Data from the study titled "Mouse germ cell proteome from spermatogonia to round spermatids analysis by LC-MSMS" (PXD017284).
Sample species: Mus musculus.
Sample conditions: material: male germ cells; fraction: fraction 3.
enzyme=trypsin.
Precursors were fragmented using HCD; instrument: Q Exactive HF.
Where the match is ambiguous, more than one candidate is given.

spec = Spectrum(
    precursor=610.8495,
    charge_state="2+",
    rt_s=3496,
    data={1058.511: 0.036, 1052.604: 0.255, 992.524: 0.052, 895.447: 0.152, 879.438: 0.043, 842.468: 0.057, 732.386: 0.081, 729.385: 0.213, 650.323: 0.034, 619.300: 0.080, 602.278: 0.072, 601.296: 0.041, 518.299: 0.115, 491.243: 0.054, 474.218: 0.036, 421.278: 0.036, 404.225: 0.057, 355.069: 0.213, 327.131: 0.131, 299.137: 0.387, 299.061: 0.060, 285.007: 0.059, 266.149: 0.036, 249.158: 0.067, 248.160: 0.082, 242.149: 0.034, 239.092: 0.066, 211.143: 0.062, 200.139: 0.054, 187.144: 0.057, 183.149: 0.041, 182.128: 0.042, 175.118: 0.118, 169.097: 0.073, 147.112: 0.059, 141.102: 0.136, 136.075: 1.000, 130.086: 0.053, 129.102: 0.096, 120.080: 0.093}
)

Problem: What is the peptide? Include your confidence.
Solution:
1. APPLLPLDTQR, probability 99%

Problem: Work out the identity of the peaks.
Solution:
m/z 141.102: a2
m/z 169.097: b2
m/z 175.118: y1
m/z 266.149: b3
m/z 404.225: y3
m/z 421.278: internal PPLL
m/z 518.299: y9-NH3 2+
m/z 729.385: y6
m/z 842.468: y7
m/z 1052.604: y9

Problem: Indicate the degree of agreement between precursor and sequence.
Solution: Since the calculated m/z is 610.8535, the error works out to -6.6 ppm.

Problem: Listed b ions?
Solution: b2 and b3.

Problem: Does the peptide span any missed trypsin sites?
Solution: No missed sites.